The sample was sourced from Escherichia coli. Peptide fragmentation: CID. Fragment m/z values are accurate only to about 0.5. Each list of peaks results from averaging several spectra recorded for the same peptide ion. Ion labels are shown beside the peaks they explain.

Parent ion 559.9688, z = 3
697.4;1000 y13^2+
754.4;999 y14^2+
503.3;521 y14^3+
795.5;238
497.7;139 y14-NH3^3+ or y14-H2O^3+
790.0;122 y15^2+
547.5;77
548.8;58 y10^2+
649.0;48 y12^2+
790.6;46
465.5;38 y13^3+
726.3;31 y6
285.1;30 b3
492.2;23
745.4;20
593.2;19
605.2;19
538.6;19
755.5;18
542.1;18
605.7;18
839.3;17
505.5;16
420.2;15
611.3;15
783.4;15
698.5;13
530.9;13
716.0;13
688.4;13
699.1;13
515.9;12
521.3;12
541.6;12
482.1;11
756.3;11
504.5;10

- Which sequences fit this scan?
  VANPSLSAVLDEHLGR
Estimated confidence: secure

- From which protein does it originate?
  Glycogen phosphorylase (glgP, P0AC86), residues 476 to 491.

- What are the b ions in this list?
  b3.